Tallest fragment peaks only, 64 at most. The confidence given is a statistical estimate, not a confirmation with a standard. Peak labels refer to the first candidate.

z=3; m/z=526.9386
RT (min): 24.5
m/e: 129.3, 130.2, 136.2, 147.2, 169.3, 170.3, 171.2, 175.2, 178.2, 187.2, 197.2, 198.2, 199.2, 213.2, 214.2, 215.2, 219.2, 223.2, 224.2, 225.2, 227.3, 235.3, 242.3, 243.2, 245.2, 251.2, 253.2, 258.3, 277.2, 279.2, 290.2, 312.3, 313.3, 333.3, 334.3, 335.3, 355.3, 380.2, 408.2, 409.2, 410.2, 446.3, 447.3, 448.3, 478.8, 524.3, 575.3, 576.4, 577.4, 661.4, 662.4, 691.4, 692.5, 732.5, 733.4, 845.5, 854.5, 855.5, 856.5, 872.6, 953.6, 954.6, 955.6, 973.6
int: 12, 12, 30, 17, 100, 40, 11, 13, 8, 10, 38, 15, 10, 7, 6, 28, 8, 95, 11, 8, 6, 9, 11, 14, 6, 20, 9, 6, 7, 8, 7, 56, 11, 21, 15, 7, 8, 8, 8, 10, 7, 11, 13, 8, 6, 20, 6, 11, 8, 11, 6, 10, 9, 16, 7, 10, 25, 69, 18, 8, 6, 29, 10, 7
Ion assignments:
175.2 → y1
312.3 → y2
524.3 → y4
661.4 → y5
732.5 → y6
245.2 → y6^3
845.5 → y7
973.6 → y8
251.2 → b2
380.2 → b3
409.2 → y3-H2O
223.2 → a2
136.2 → immonium Y
733.4 → y6 isotope
Leading candidate: SYELIQIAHPDHR
Assignment confidence: confident
Next best: none
Protein: Uncharacterized protein LOC409180 isoform X1 (LOC409180, A0A7M7IMH5)
Position in protein: 452-464
Taxon: Apis mellifera
Measured neutral mass: 1577.794 Da
Order taken from the database: S1-Y2, P10-D11

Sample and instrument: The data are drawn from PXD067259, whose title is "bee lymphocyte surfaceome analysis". The material is from Apis mellifera. Digestion enzyme: trypsin. Acquisition details: instrument Orbitrap Exploris 240, fragmentation HCD. Fragment m/z values are accurate only to about 0.5.